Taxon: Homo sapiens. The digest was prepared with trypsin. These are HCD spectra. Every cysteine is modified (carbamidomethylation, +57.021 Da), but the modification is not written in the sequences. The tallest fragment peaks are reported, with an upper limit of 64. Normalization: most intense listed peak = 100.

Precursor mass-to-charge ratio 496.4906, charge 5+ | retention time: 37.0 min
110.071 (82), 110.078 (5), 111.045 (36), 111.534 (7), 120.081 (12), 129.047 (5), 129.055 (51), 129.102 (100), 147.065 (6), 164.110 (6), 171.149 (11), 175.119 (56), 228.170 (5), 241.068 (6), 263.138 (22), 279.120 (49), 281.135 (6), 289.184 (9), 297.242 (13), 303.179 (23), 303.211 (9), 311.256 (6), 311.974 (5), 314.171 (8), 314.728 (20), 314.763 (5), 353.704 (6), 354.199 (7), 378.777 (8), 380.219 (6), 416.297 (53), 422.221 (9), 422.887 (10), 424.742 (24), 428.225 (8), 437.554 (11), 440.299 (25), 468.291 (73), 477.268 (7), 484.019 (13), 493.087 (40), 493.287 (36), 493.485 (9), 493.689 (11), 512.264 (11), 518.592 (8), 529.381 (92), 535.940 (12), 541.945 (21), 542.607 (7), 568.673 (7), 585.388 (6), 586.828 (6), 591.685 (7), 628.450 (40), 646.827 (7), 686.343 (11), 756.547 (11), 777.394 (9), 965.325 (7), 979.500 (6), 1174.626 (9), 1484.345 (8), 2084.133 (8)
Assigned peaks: y1 +R 175.119, y2 +K 303.211, y3 +L 416.297, y4 +L 529.381, y5 +V 628.450, y5^2 314.728, y6 +K 756.547, y6^2 378.777, y16^3 591.685, b4 468.291, b5^2 +H 303.179, b6^2 +T 353.704, b8^2 +AA 424.742, b9 +M 979.500, b12^3 +HGH 437.554, b15^3 +LEA 541.945, b7-18^2 380.219, b12-18^2 646.827, a4 440.299, prec-17^5 493.087, internal VK 228.170, internal LEA 314.171, Imm-H 110.071, prec-17^5+i 493.287, prec-17^5+2i 493.485, prec-17^5+3i 493.689
Sequences that fit:
  RTPLHTAAMHGHLEAVKVLLKR (99%)
PTMs: none | Chemical formula: C110H188N36O27S | Theoretical neutral mass: 2477.4165 Da | Matched intensity: 57% | From protein: Ankyrin repeat domain-containing protein 16 (ANKRD16, Q6P6B7) | Protein positions: 172-193 | Measured neutral mass: 2477.417 Da | Residues whose order the peaks leave open: R1-L4, H10-H12, L13-A15